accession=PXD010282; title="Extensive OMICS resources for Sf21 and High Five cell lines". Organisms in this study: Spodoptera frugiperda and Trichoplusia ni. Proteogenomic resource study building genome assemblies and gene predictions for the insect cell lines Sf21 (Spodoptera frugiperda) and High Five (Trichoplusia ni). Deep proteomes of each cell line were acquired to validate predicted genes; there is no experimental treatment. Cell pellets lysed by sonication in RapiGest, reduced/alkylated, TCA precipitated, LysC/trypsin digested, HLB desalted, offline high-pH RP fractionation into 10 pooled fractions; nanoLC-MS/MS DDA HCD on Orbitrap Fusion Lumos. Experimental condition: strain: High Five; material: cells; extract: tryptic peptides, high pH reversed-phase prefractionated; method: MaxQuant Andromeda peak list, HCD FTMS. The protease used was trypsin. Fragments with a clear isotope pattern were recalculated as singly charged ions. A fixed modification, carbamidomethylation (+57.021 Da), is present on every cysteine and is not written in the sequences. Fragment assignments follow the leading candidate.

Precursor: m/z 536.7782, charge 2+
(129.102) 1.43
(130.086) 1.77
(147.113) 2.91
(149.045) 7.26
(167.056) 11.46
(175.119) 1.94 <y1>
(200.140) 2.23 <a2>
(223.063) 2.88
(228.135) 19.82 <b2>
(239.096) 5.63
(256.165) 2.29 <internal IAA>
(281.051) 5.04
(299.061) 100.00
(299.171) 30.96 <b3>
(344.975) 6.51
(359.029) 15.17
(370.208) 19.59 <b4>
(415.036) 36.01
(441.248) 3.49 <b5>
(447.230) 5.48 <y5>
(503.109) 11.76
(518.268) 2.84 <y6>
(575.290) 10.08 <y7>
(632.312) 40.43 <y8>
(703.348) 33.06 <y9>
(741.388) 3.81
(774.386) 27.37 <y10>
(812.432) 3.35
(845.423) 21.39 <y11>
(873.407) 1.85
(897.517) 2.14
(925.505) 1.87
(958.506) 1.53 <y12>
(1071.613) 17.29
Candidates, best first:
  [+43.0058]-AIAAAGGAGSGAR (prob. 0.90)
Mass error: -0.3 ppm | Explained intensity: 48% | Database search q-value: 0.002 | Species: Trichoplusia ni | Residues whose order the peaks leave open: G9-A12